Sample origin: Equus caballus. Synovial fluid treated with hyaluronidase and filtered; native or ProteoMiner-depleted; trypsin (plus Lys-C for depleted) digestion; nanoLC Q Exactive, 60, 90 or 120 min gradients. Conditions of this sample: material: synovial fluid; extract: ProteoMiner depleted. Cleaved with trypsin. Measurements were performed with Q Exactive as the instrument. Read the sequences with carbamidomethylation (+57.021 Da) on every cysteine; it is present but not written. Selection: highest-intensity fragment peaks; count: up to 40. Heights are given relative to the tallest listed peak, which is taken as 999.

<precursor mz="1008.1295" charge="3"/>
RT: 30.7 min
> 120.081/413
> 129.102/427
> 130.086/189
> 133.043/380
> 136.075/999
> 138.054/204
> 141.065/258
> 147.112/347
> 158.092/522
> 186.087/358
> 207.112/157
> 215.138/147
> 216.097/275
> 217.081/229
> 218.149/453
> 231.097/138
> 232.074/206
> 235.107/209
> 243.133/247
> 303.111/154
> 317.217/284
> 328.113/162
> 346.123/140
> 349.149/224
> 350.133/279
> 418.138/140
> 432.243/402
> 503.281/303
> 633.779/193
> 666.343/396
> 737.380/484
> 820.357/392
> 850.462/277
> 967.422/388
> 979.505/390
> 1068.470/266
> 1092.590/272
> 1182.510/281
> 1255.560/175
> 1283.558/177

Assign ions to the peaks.
147.11 [y_1+], 218.15 [y_2+], 317.22 [y_3+], 432.24 [y_4+], 503.28 [y_5+], 666.34 [y_6+], 737.38 [y_7+], 850.46 [y_8+], 979.51 [y_9+], 1092.59 [y_10+], 186.09 [b_2+], 349.15 [b_3+], 820.36 [b_7+], 967.42 [b_8+], 1068.47 [b_9+], 1182.51 [b_10+], 1283.56 [b_11+], 129.10 [y_1-H2O+], 130.09 [y_1-NH3+], 158.09 [a_2+], 1255.56 [a_11+], 207.11 [internal AY-CO], 215.14 [internal EI-CO], 216.10 [internal TN], 217.08 [internal DT], 231.10 [internal TE], 232.07 [internal CA], 235.11 [internal AY], 243.13 [internal EI], 303.11 [internal CAA], 328.11 [internal DTE-H2O], 346.12 [internal DTE], 350.13 [internal YAD], 418.14 [internal CAAD], 120.08 [F immonium], 133.04 [C(cam) immonium], 136.08 [Y immonium]

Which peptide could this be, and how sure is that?
NAYARDEFTNTCAADTEIELAYADVAK [99%]